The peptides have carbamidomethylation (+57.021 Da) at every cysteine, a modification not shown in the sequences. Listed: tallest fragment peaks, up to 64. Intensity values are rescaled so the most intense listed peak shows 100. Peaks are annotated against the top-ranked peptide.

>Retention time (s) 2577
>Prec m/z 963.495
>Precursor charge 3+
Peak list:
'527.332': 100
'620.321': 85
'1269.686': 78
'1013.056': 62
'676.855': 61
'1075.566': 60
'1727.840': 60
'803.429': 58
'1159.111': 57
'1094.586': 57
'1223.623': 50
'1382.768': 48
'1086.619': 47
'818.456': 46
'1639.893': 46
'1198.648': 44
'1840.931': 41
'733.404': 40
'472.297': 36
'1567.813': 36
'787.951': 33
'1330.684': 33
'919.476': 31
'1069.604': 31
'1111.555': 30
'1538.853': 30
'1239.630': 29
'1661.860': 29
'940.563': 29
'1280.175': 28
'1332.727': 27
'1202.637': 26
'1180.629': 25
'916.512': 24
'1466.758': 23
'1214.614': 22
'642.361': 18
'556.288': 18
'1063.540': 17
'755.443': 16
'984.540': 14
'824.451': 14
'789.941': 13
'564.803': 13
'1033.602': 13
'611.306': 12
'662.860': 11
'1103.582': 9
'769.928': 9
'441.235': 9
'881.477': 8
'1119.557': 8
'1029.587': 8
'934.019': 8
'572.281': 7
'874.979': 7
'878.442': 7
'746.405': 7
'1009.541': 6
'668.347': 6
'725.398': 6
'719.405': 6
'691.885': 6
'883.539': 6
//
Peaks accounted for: y(5) (527.332), y(6) (642.361), y(7) (755.443), y(8) (883.539), y(9) (940.563), y(10) (1069.604), y(11) (1198.648), y(12) (1269.686), y(13) (1382.768), y(13)++ (691.885), y(14) (1538.853), y(14)++ (769.928), y(15) (1639.893), y(17)++ (934.019), y(18)++ (984.540), y(19)++ (1013.056), y(20)++ (1094.586), y(21)++ (1159.111), y(22)++ (1223.623), y(23)++ (1280.175), y(24)++ (1330.684), b(5) (572.281), y(11)-H2O (1180.629), y(22)-H2O++ (1214.614), int PTLE (441.235)
Candidate: MPTLEEYGTNLTK[Formyl]LAEEGKLDPVVGR
Estimated confidence: 80%
Not ruled out: MPTLEEYGTNLT[Formyl]KLAEEGKLDPVVGR, probability 5%
These differ only in where the modification sits.
Precursor neutral mass: 2887.463 Da

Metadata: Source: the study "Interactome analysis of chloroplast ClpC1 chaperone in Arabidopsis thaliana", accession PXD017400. Sample species: Arabidopsis thaliana. Enzyme used for proteolysis: trypsin. Acquired on Q Exactive.